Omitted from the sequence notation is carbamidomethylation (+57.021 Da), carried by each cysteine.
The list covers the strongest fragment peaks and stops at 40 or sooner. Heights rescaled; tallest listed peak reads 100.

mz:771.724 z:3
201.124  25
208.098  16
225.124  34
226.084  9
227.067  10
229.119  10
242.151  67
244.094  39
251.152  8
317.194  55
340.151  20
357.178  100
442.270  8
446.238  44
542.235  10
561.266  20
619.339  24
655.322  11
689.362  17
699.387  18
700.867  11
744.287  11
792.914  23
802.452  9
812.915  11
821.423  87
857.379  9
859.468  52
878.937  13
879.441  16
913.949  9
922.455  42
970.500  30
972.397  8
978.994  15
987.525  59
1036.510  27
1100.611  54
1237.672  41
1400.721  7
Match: LQDISDGPSYHIQGLKDEQR(me)
How sure: 55%
Close rivals: LQDISDGPSYHIQGLKDE(me)QR, probability 30%
Source protein: Nitrite oxidoreductase subunit A (narG, Q1PZD8)
Neutral mass: 2312.150 Da
Fragment matches for the leading candidate:
201.124  25 "internal-IS"
208.098  16 "unknown"
225.124  34 "b(2)-17"
226.084  9 "unknown"
227.067  10 "unknown"
229.119  10 "internal-DI"
242.151  67 "b(2)"
244.094  39 "internal-QD"
251.152  8 "internal-HI"
317.194  55 "y(2)"
340.151  20 "b(3)-17"
357.178  100 "b(3)"
442.270  8 "unknown"
446.238  44 "y(3)"
542.235  10 "unknown"
561.266  20 "y(4)"
619.339  24 "y(10)(2+)"
655.322  11 "unknown"
689.362  17 "y(5)"
699.387  18 "unknown"
700.867  11 "y(11)(2+)"
744.287  11 "unknown"
792.914  23 "y(13)(2+)"
802.452  9 "y(6)"
812.915  11 "unknown"
821.423  87 "y(14)(2+)"
857.379  9 "unknown"
859.468  52 "y(7)"
878.937  13 "y(15)(2+)"
879.441  16 "y(15)(2+) isotope"
913.949  9 "y(16)-17(2+)"
922.455  42 "y(16)(2+)"
970.500  30 "y(8)-17"
972.397  8 "unknown"
978.994  15 "y(17)(2+)"
987.525  59 "y(8)"
1036.510  27 "y(18)(2+)"
1100.611  54 "y(9)"
1237.672  41 "y(10)"
1400.721  7 "unknown"

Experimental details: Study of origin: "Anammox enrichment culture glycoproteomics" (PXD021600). The study's record names Candidatus Kuenenia stuttgartensis and Candidatus Brocadia sapporoensis. Experimental condition: material: enrichment culture biomass. The protease here was trypsin. Note that the data were acquired on Q Exactive with HCD fragmentation.